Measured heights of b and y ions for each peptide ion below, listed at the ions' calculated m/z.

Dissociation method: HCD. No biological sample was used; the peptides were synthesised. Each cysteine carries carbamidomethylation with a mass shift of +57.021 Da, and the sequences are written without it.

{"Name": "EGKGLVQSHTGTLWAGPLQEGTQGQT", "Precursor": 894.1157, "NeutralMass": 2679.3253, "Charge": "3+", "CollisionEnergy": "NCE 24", "moz": [120.066, 248.124, 305.146, 315.166, 372.188, 433.204, 468.749, 485.272, 519.272, 534.252, 584.340, 591.273, 598.307, 654.849, 712.399, 720.316, 747.889, 783.407, 799.431, 811.918, 848.374, 860.444, 916.986, 936.490, 961.458, 981.016, 1037.537, 1045.537, 1058.511, 1074.048, 1098.538, 1115.533, 1124.572, 1186.570, 1188.601, 1195.607, 1217.111, 1281.141, 1308.691, 1372.649, 1485.733, 1494.770, 1565.807, 1622.828], "RelativeIntensity": [804, 1921, 1938, 286, 264, 2302, 379, 825, 275, 460, 918, 1741, 1417, 5219, 612, 2003, 5820, 9999, 200, 6098, 1169, 945, 4765, 510, 230, 5473, 1415, 5078, 1833, 2212, 1126, 4790, 3823, 1860, 5722, 678, 2768, 820, 718, 1125, 323, 522, 1023, 443], "label": ["y1", "y2", "y3", "b3", "b4", "y4", "b9(2+)", "b5", "b10(2+)", "y5", "b6", "y6", "b12(2+)", "b13(2+)", "b7", "y7", "b14(2+)", "b15(2+)", "b8", "b16(2+)", "y8", "b17(2+)", "b18(2+)", "b9", "y9", "b19(2+)", "b10", "b20(2+)", "y10", "b21(2+)", "y21(2+)", "y11", "b22(2+)", "y12", "b23(2+)", "b12", "b24(2+)", "b25(2+)", "b13", "y13", "y14", "b14", "b15", "b16"]}

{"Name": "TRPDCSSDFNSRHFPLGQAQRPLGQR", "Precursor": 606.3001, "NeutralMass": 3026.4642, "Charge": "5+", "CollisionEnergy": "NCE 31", "moz": [175.119, 258.156, 315.637, 359.153, 440.921, 460.182, 463.270, 470.236, 489.944, 520.892, 527.299, 555.810, 569.915, 612.352, 616.675, 630.266, 639.960, 654.689, 660.878, 703.712, 712.305, 717.298, 742.054, 771.065, 780.834, 800.076, 854.368, 919.357], "RelativeIntensity": [469, 695, 369, 286, 4614, 293, 969, 1296, 506, 953, 866, 7045, 1056, 2925, 612, 771, 473, 2004, 9999, 2334, 1597, 658, 2920, 2866, 5854, 1196, 3132, 1159], "label": ["y1", "b2", "b5(2+)", "b6(2+)", "y12(3+)", "b8(2+)", "y8(2+)", "b4", "y13(3+)", "b13(3+)", "y9(2+)", "y10(2+)", "b14(3+)", "y11(2+)", "y16(3+)", "b5", "b16(3+)", "y17(3+)", "y12(2+)", "y18(3+)", "b12(2+)", "b6", "y19(3+)", "y20(3+)", "b13(2+)", "y21(3+)", "b14(2+)", "b8"]}

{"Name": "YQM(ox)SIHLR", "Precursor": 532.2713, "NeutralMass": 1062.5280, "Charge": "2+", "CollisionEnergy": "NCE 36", "moz": [175.119, 269.677, 288.203, 292.129, 313.193, 386.710, 425.262, 439.165, 450.740, 526.197, 538.346, 625.378, 772.413, 776.340, 900.472], "RelativeIntensity": [5532, 320, 4231, 5693, 428, 586, 7953, 577, 324, 131, 2754, 9999, 6005, 103, 741], "label": ["y1", "y4(2+)", "y2", "b2", "y5(2+)", "y6(2+)", "y3", "b3", "y7(2+)", "b4", "y4", "y5", "y6", "b6", "y7"]}

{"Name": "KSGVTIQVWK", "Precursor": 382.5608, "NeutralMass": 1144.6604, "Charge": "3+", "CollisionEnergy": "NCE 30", "moz": [147.113, 216.134, 273.156, 333.192, 372.224, 432.261, 473.272, 560.319, 586.356, 673.403], "RelativeIntensity": [6991, 819, 448, 9999, 3481, 4270, 8798, 5029, 1417, 1254], "label": ["y1", "b2", "b3", "y2", "b4", "y3", "b5", "y4", "b6", "y5"]}

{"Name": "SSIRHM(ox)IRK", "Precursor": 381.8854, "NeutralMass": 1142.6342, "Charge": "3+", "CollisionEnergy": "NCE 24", "moz": [147.113, 175.071, 222.632, 282.170, 291.161, 350.700, 364.679, 416.298, 428.750, 485.292, 528.808, 700.392], "RelativeIntensity": [1186, 1694, 501, 948, 1597, 533, 1017, 693, 2632, 9999, 7958, 699], "label": ["y1", "b2", "b4(2+)", "y4(2+)", "b5(2+)", "y5(2+)", "b6(2+)", "y3", "y6(2+)", "y7(2+)", "y8(2+)", "y5"]}

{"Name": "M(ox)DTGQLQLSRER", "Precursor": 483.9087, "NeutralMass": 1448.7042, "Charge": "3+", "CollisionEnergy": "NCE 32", "moz": [175.119, 230.635, 263.070, 274.151, 304.162, 330.693, 364.117, 394.722, 421.139, 451.264, 460.263, 515.294, 543.804, 547.295, 549.197, 594.328, 651.842, 660.379, 788.437, 901.521], "RelativeIntensity": [1224, 28, 1660, 271, 203, 1022, 217, 1709, 33, 3457, 65, 1501, 9999, 223, 53, 8110, 4541, 226, 121, 85], "label": ["y1", "y3(2+)", "b2", "y4(2+)", "y2", "y5(2+)", "b3", "y6(2+)", "b4", "y7(2+)", "y3", "y8(2+)", "y9(2+)", "y4", "b5", "y10(2+)", "y11(2+)", "y5", "y6", "y7"]}

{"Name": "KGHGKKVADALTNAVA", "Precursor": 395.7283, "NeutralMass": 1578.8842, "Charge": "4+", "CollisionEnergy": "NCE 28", "moz": [186.124, 189.123, 323.183, 331.526, 380.204, 402.903, 403.753, 419.910, 440.918, 461.267, 464.597, 496.785, 508.299, 553.327, 588.335, 603.851, 629.362, 660.873, 696.391, 992.564], "RelativeIntensity": [138, 678, 316, 139, 216, 894, 136, 245, 730, 581, 767, 1830, 302, 4370, 187, 4585, 304, 9999, 1383, 132], "label": ["b2", "y2", "b3", "b10(3+)", "b4", "b12(3+)", "b8(2+)", "y13(3+)", "b13(3+)", "b9(2+)", "b14(3+)", "b10(2+)", "b5", "b11(2+)", "y6", "b12(2+)", "y13(2+)", "b13(2+)", "b14(2+)", "b10"]}

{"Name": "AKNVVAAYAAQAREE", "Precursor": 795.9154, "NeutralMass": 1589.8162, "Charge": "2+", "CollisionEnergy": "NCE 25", "moz": [148.060, 200.139, 314.182, 413.251, 433.204, 504.241, 512.319, 583.356, 589.794, 632.300, 654.393, 657.867, 703.337, 722.389, 760.397, 774.374, 817.457, 888.494, 937.437, 959.531, 1008.474, 1079.512, 1087.589, 1158.627, 1178.580, 1277.648, 1391.691], "RelativeIntensity": [99, 3481, 1931, 4096, 773, 1247, 4919, 2837, 97, 1372, 2800, 1174, 2646, 1477, 832, 3842, 1750, 1044, 4892, 681, 5537, 9999, 426, 296, 6254, 1261, 2355], "label": ["y1", "b2", "b3", "b4", "y3", "y4", "b5", "b6", "y11(2+)", "y5", "b7", "b13(2+)", "y6", "b14(2+)", "y14(2+)", "y7", "b8", "b9", "y8", "b10", "y9", "y10", "b11", "b12", "y11", "y12", "y13"]}

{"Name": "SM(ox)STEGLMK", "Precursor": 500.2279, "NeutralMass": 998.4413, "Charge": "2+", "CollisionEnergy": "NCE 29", "moz": [147.113, 235.075, 278.153, 322.107, 448.259, 456.712, 577.301, 678.349, 722.303, 765.381], "RelativeIntensity": [5229, 3711, 3005, 402, 1285, 437, 1161, 1490, 6069, 9999], "label": ["y1", "b2", "y2", "b3", "y4", "y8(2+)", "y5", "y6", "b7", "y7"]}

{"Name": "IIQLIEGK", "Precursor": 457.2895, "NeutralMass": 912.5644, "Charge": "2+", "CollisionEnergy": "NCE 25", "moz": [147.113, 204.134, 223.634, 227.175, 333.177, 344.205, 355.234, 400.747, 446.261, 468.318, 559.345, 581.402, 687.404, 710.445, 800.488], "RelativeIntensity": [82, 949, 36, 3064, 1032, 465, 1384, 792, 1163, 327, 2629, 88, 9999, 38, 2130], "label": ["y1", "y2", "y4(2+)", "b2", "y3", "y6(2+)", "b3", "y7(2+)", "y4", "b4", "y5", "b5", "y6", "b6", "y7"]}

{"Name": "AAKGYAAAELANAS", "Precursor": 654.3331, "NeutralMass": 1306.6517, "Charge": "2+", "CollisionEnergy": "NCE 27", "moz": [106.050, 143.081, 177.087, 271.176, 291.130, 328.198, 352.690, 362.167, 417.211, 473.753, 475.251, 491.261, 509.272, 562.298, 566.293, 601.812, 604.294, 633.336, 675.331, 704.373, 833.415, 946.499, 1017.536, 1131.579, 1165.585], "RelativeIntensity": [644, 583, 3750, 514, 3076, 527, 541, 1417, 4033, 6210, 1083, 3257, 4372, 3637, 4851, 9999, 525, 3713, 477, 2968, 8359, 5009, 5258, 2180, 189], "label": ["y1", "b2", "y2", "b3", "y3", "b4", "b8(2+)", "y4", "b9(2+)", "b10(2+)", "y5", "b5", "b11(2+)", "b6", "b12(2+)", "b13(2+)", "y6", "b7", "y7", "b8", "b9", "b10", "b11", "b12", "y12"]}

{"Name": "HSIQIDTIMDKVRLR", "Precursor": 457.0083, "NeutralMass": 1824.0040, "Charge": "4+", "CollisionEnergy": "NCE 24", "moz": [175.119, 225.098, 233.624, 288.203, 290.166, 306.517, 336.237, 338.182, 344.211, 347.680, 377.894, 393.751, 398.203, 416.236, 453.931, 459.271, 466.241, 515.813, 563.322, 566.337, 579.325, 623.850, 680.392, 694.352, 795.400], "RelativeIntensity": [980, 552, 2539, 248, 474, 228, 832, 1319, 407, 464, 1942, 555, 847, 2143, 1061, 8075, 8500, 4797, 503, 9999, 1656, 9369, 1899, 1317, 570], "label": ["y1", "b2", "b4(2+)", "y2", "b5(2+)", "y7(3+)", "y5(2+)", "b3", "y8(3+)", "b6(2+)", "y9(3+)", "y6(2+)", "b7(2+)", "y10(3+)", "y11(3+)", "y7(2+)", "b4", "y8(2+)", "y14(3+)", "y9(2+)", "b5", "y10(2+)", "y11(2+)", "b6", "b7"]}